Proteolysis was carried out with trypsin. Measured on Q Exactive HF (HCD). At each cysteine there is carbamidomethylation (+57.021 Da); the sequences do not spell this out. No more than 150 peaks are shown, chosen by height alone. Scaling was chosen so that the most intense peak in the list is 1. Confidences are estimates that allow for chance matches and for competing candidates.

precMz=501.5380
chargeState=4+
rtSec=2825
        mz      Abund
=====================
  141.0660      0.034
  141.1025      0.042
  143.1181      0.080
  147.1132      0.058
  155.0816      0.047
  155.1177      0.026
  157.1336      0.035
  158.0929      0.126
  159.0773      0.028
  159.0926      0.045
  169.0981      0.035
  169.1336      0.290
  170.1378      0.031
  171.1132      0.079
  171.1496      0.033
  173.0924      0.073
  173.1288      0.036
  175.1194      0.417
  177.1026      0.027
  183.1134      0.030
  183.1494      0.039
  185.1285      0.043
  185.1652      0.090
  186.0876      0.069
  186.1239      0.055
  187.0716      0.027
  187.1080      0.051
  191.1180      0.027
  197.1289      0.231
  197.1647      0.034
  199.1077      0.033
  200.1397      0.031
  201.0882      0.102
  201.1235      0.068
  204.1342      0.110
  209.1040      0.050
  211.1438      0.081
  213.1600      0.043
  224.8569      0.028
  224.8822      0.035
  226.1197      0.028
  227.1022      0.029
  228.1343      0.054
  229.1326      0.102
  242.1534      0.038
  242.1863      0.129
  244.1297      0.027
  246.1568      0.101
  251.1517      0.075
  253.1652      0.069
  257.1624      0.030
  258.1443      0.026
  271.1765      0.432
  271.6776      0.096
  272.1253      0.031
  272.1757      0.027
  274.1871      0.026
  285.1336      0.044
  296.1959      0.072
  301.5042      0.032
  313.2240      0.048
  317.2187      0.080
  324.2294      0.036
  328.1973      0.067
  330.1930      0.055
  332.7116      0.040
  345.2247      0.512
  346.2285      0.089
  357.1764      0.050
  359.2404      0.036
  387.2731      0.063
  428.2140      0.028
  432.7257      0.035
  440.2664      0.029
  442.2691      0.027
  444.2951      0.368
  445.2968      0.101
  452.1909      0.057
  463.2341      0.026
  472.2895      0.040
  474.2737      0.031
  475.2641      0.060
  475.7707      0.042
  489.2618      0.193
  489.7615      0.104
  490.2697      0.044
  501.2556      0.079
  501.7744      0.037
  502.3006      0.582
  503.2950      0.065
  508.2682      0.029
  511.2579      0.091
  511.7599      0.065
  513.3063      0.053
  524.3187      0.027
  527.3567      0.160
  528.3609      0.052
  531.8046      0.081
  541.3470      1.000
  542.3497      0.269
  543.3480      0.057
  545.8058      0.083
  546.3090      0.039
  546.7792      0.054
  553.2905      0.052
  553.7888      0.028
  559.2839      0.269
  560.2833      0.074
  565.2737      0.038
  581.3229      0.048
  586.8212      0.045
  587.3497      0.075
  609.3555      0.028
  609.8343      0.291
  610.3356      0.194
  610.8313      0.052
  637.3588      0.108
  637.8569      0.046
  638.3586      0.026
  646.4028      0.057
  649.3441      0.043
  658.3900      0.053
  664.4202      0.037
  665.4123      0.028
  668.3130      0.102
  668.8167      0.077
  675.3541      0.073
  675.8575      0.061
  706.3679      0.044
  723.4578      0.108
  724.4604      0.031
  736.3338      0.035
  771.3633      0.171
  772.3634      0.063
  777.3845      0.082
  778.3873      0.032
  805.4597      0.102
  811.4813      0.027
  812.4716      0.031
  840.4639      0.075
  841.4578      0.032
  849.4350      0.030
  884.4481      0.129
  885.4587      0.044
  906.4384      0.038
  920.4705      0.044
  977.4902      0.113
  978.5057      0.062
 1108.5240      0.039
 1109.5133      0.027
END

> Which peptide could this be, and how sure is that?
LKAEAGGGGVHLAGMLPVVAR
Est. probability: 0.99

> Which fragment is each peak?
175.1194,y1+ +R
246.1568,y2+ +A
345.2247,y3+ +V
444.2951,y4+ +V
541.3470,y5+ +P
271.1765,y5++
242.1863,b2+ +LK
313.2240,b3+ +A
442.2691,b4+ +E
513.3063,b5+ +A
840.4639,b10+
489.2618,b11++ +H
545.8058,b12++ +L
581.3229,b13++ +A
609.8343,b14++ +G
675.3541,b15++ +M
158.0929,y1-NH3+
229.1326,y2-NH3+
328.1973,y3-NH3+
524.3187,y5-NH3+
296.1959,b3-NH3+
143.1181,int(VA-CO)
157.1336,int(LA-CO)
169.1336,int(PV-CO)
171.1132,int(VA)
173.0924,int(AE-CO)
183.1494,int(LP-CO)
185.1285,int(LA)
186.0876,int(AGG)
197.1289,int(PV)
200.1397,int(KA)
201.0882,int(AE)
211.1438,int(LP)
251.1517,int(HL)
272.1253,int(AEA)
170.1378,int(PV-CO) 13C
271.6776,y5++ 13C
346.2285,y3+ 13C
445.2968,y4+ 13C
489.7615,b11++ 13C
542.3497,y5+ 13C
543.3480,y5+ 13C2
546.3090,b12++ 13C
610.3356,b14++ 13C
675.8575,b15++ 13C

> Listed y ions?
y1, y2, y3, y4 and y5.

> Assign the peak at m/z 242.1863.
m/z 242.1863 is labelled b2+, which refers to the first 2 residues (LK), charge 1+.